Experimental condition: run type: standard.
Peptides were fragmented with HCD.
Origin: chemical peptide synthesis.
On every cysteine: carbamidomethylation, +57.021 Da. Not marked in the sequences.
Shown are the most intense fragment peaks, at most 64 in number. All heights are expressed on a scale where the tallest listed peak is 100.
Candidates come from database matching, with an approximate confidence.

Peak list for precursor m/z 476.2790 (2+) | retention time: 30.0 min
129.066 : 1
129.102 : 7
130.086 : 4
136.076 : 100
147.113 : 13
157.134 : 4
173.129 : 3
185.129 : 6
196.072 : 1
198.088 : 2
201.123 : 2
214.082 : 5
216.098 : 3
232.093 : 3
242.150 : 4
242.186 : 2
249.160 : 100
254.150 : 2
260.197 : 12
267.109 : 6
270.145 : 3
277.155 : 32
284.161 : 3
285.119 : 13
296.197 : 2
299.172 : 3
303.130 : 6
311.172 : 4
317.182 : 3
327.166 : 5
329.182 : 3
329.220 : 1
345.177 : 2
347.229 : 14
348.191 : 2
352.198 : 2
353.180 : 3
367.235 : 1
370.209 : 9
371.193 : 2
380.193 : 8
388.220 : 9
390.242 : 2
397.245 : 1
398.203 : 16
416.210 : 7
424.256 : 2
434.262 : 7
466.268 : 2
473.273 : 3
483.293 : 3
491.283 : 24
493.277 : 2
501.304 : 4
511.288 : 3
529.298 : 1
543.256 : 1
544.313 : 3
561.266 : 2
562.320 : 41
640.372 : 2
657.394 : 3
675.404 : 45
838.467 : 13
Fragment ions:
129.07 → int. AG
129.10 → y(1)-H2O
130.09 → y(1)-NH3
136.08 → imm. Y
147.11 → y(1)
157.13 → int. LA-CO
173.13 → int. SI-CO
185.13 → int. LA
198.09 → int. AGS-H2O
201.12 → int. SI
214.08 → int. GSS-H2O
216.10 → int. AGS
232.09 → int. GSS
242.15 → int. LAG
242.19 → y(2)-H2O
249.16 → a(2)
260.20 → y(2)
277.16 → b(2)
303.13 → int. AGSS
329.18 → int. LAGS
329.22 → y(3)-H2O
345.18 → int. GSSI
347.23 → y(3)
348.19 → int. YLA
390.24 → b(3)
434.26 → y(4)
473.27 → y(5)-H2O
491.28 → y(5)
544.31 → y(6)-H2O
562.32 → y(6)
657.39 → y(7)-H2O
675.40 → y(7)
838.47 → y(8)
Candidate: IYLAGSSIK 99%
Calculated mass: 950.5437 Da
Mass error: -0.2 ppm
Measured neutral mass: 950.543 Da
Residues whose order the peaks leave open: none